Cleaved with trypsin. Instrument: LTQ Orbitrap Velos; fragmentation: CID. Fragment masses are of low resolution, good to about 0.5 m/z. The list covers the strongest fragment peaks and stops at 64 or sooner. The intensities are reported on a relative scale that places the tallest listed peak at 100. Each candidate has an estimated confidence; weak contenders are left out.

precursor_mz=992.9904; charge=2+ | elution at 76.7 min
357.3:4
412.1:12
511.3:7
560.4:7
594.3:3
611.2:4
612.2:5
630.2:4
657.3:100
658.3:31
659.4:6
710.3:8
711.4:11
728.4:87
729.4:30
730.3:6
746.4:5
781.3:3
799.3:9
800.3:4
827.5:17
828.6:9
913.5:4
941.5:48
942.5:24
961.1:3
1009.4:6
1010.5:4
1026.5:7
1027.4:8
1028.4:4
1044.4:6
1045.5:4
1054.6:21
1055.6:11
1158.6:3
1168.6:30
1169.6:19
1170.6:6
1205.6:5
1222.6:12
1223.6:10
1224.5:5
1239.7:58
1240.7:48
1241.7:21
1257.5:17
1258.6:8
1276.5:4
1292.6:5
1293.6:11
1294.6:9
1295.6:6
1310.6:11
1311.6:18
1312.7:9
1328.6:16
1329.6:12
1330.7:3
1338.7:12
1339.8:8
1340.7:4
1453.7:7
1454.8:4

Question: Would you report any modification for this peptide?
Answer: No, nothing to report.

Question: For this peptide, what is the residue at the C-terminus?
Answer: Lysine (K)

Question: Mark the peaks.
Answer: [(560.4, "y4"), (657.3, "y5"), (728.4, "y6"), (827.5, "y7"), (941.5, "y8"), (1054.6, "y9"), (1168.6, "y10"), (1239.7, "y11"), (1338.7, "y12"), (1453.7, "y13"), (746.4, "b8"), (1044.4, "b11"), (1158.6, "b12"), (1257.5, "b13"), (1328.6, "b14"), (357.3, "y3-NH3"), (710.3, "y6-H2O"), (711.4, "y6-NH3"), (1222.6, "y11-NH3"), (630.2, "b7-NH3"), (799.3, "b9-H2O"), (1026.5, "b11-H2O"), (1027.4, "b11-NH3"), (1310.6, "b14-H2O"), (1311.6, "b14-NH3"), (658.3, "y5 iso1"), (729.4, "y6 iso1"), (828.6, "y7 iso1"), (942.5, "y8 iso1"), (1028.4, "b11-NH3 iso1"), (1045.5, "b11 iso1"), (1055.6, "y9 iso1"), (1169.6, "y10 iso1"), (1223.6, "y11-NH3 iso1"), (1240.7, "y11 iso1"), (1258.6, "b13 iso1"), (1312.7, "b14-NH3 iso1"), (1329.6, "b14 iso1"), (1339.8, "y12 iso1"), (1454.8, "y13 iso1")]

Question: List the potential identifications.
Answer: GTGDSNDVANLNVAPWQVK
Estimated probability: 0.99

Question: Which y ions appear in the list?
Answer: y4, y5, y6, y7, y8, y9, y10, y11, y12 and y13.

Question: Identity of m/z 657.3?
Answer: What appears at m/z 657.3 is y5, namely the last 5 residues (PWQVK), charge 1+.